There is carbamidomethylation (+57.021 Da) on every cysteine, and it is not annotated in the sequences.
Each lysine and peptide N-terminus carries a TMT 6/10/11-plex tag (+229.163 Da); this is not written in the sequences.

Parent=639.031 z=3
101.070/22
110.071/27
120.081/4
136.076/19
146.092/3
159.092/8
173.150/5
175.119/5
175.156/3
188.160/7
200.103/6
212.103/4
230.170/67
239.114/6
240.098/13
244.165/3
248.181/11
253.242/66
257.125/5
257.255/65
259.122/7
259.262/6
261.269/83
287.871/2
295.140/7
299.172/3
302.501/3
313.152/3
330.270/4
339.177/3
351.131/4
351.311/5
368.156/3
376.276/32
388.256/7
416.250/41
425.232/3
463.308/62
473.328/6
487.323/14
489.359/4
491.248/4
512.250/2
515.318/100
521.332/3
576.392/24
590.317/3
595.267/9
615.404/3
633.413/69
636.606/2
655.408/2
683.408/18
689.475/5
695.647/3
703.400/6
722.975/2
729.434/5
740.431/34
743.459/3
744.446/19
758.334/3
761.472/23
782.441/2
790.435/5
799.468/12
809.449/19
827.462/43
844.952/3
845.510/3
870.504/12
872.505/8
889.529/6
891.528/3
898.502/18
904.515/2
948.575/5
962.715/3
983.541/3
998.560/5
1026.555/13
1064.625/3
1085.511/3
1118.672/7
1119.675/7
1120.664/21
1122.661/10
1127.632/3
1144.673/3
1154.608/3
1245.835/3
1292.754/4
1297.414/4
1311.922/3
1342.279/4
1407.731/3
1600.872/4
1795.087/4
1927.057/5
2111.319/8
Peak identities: 376.276 is y1, 463.308 is y2, 576.392 is y3, 633.413 is y4, 761.472 is y5, 889.529 is y6, 416.250 is b1, 515.318 is b2, 683.408 is b4, 740.431 is b5, 827.462 is b6, 898.502 is b7, 1026.555 is b8, 1154.608 is b9, 615.404 is y4-H2O, 743.459 is y5-H2O, 744.446 is y5-NH3, 872.505 is y6-NH3, 809.449 is b6-H2O, 388.256 is a1, 487.323 is a2, 655.408 is a4, 799.468 is a6, 870.504 is a7, 998.560 is a8, 200.103 is internal-AQ, 257.125 is internal-QQ, 299.172 is internal-QGL, 313.152 is internal-PAGS, 512.250 is internal-PAGSAQ, 101.070 is immonium Q, 159.092 is immonium W, 230.170 is intact tag
Hits:
#1 WVPAGSAQQQGLSK - 99%
Calculated monoisotopic mass: 1914.0729 Da
Intensity explained: 56%
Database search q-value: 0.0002
Stretches of unproven order: P3-A4

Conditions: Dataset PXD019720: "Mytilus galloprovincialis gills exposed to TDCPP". Organism(s): Mytilus galloprovincialis. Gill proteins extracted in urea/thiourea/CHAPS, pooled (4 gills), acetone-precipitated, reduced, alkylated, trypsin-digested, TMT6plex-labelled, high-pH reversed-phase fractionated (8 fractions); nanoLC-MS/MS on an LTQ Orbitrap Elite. Conditions of this sample: run type: fraction series; material: gills; mixed conditions: control, solvent control (acetone) and TDCPP 10 µg/L at 7 and 28 days; extract: high pH reversed-phase peptide fraction; fraction: fraction 7. The protease used was trypsin. Acquisition was done on LTQ Orbitrap Elite.